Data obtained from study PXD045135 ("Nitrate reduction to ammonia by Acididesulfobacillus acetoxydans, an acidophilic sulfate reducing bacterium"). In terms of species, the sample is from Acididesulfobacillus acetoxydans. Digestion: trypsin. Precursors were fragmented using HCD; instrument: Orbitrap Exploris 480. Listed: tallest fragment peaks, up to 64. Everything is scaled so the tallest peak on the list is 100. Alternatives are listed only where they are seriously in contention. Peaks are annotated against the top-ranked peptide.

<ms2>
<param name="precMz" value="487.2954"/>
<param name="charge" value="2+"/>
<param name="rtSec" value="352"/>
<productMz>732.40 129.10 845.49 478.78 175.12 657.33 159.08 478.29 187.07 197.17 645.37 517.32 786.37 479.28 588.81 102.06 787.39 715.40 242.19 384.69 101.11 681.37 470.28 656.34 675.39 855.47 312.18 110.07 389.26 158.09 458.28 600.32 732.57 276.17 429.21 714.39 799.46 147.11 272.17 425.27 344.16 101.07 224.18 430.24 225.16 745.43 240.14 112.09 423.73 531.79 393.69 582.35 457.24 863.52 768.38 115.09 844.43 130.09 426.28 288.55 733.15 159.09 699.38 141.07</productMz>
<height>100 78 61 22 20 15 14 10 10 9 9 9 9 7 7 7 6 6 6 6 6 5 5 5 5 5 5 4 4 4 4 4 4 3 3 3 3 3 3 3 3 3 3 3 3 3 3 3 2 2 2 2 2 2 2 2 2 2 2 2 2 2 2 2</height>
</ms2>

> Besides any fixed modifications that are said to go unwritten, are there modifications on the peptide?
No, there is none to report.

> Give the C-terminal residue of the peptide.
R, that is, arginine.

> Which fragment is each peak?
732.40 (y(6)), 845.49 (y(7)), 478.78 (p-NH3²⁺), 175.12 (y(1)), 478.29 (p-H2O²⁺), 645.37 (y(5)), 517.32 (y(4)), 242.19 (b(2)), 101.11 (a(1)), 389.26 (y(3)), 158.09 (y(1)-NH3), 276.17 (y(2)), 714.39 (y(6)-H2O), 799.46 (b(7)), 344.16 (int. SQQ), 101.07 (imm. Q), 224.18 (b(2)-H2O), 225.16 (b(2)-NH3), 112.09 (imm. R-NH3), 457.24 (int. LSQQ)

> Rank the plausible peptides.
1. KLSQQITR | 99%